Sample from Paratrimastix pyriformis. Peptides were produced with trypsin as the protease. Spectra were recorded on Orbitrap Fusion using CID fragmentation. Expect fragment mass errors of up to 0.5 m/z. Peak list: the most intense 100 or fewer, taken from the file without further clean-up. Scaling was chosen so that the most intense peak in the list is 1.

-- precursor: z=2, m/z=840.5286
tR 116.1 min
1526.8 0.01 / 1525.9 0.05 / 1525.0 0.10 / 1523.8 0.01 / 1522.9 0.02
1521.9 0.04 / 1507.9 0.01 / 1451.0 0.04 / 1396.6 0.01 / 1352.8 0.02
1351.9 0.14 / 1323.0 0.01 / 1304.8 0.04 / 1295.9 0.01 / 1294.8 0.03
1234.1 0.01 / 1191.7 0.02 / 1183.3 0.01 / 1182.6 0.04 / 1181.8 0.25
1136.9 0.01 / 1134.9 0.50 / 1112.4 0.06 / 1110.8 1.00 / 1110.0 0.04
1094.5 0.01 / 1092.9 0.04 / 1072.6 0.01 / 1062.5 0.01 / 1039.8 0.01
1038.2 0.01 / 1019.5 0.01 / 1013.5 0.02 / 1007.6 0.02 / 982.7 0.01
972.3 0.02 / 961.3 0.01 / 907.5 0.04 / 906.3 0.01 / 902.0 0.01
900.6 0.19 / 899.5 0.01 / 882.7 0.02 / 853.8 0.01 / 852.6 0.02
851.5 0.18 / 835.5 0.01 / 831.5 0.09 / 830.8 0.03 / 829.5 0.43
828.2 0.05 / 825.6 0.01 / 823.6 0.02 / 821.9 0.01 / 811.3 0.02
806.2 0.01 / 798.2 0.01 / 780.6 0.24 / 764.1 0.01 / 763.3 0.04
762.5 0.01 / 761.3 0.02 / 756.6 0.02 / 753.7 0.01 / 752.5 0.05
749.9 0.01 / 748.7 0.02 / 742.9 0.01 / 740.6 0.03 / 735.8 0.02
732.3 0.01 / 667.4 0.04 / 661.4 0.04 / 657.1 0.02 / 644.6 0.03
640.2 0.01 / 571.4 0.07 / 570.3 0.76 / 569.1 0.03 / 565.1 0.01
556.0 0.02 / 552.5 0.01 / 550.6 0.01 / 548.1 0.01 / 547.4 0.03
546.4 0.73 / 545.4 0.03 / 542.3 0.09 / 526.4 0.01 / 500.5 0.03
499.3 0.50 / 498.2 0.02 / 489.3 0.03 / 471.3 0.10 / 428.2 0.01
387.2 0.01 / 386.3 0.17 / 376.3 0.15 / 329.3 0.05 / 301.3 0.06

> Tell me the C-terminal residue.
It is lysine (K).

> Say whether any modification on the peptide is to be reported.
Yes. To report: a TMT 6/10/11-plex tag on the N-terminus and a TMT 6/10/11-plex tag on K13.

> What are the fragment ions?
376.3 y1, 489.3 y2, 546.4 y3, 661.4 y4, 829.5 y6, 900.6 y7, 1110.8 y9, 1181.8 y10, 1294.8 y11, 1351.9 y12, 329.3 b1, 386.3 b2, 499.3 b3, 570.3 b4, 667.4 b5, 780.6 b6, 851.5 b7, 1134.9 b10, 1304.8 b12, 301.3 a1, 542.3 a4, 752.5 a6, 471.3 a3 or y2-H2O, 831.5 precursor-H2O^2+, 387.2 b2 isotope, 500.5 b3 isotope, 547.4 y3 isotope, 571.4 b4 isotope, 852.6 b7 isotope, 1295.9 y11 isotope, 1352.8 y12 isotope

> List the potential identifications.
1. [TMT6plex]-VGLAPIAPADGLK[TMT6plex] (prob. 99%)

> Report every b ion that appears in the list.
b1, b2, b3, b4, b5, b6, b7, b10 and b12.

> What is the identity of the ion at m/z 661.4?
The identity of the m/z 661.4 peak is y4: the last 4 residues (DGLK), charge 1+.

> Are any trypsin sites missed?
No site was missed.